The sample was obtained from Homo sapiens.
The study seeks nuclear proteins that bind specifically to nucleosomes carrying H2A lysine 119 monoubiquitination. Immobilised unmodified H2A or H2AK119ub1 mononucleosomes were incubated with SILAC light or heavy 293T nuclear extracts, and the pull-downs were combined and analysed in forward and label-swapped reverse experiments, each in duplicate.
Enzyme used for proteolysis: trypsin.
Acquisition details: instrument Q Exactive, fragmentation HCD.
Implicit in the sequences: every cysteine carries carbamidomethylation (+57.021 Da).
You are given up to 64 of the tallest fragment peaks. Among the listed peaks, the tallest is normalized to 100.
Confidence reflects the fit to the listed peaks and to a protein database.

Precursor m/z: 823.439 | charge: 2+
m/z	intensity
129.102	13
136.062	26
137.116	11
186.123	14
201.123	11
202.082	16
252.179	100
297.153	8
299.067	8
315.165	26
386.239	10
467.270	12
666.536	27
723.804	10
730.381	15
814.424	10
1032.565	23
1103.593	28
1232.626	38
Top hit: LSNVEASK(+8.01)ENVSQPK(+8.01)
Confidence: 99%
Modifications: a heavy SILAC label on K8 and a heavy SILAC label on K15; Elemental formula: C56[13C]12H116N16[15N]4O26; Calculated mass: 1644.8654 Da; Matched intensity: 70%; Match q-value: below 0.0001; From protein: Kinesin-like protein KIF20B (KIF20B, Q96Q89); Taxon: Homo sapiens; Observed mass: 1644.863 Da; Residues the ladder does not order: L1-S2, S7-V11, S12-Q13, P14-K15
Assigned peaks: y2 at 252.18, y11 at 1232.63, y10 at 1103.59, b3 at 315.17, y9 at 1032.57, internal-SN at 202.08, y4 at 467.27, b2 at 201.12, y1-18 at 137.12, parent-18^2 at 814.42, b3-18 at 297.15